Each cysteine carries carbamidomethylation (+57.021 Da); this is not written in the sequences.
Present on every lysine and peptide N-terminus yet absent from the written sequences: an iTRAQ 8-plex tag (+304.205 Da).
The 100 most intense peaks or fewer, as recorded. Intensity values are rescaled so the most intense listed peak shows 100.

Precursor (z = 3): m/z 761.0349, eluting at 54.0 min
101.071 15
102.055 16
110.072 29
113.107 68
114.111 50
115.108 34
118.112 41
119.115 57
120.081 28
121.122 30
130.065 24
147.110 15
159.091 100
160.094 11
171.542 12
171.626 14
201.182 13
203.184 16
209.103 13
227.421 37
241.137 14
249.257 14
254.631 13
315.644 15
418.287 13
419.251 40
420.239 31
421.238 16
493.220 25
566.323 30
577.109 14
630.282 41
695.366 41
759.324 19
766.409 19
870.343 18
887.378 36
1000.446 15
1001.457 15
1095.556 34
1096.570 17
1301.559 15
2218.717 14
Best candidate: NFEATLDWLQEHACSR, 0.99
Mods: only the fixed ones | Elemental formula: C92[13C]7H149N28[15N]O31S
Interpreted peaks: 101.071 immonium Q, 102.055 immonium E, 110.072 immonium H, 113.107 reporter, 114.111 reporter, 115.108 reporter, 118.112 reporter, 119.115 reporter, 121.122 reporter, 159.091 immonium W, 160.094 immonium W iso1, 209.103 int. HA, 315.644 y5^2+, 419.251 b1, 493.220 y4, 566.323 b2, 630.282 y5, 695.366 b3, 759.324 y6, 766.409 b4, 870.343 y7-NH3, 887.378 y7, 1000.446 y8, 1001.457 y8 iso1, 1095.556 b7, 1301.559 y10

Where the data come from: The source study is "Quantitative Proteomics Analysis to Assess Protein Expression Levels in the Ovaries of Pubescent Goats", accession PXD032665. The sample was obtained from Capra hircus. Recorded for this sample: strain: Anhui white goat; material: ovary; itraq mix: prepubertal and pubertal ovaries. Protease for the digest: trypsin. The measurements were made on Q Exactive HF.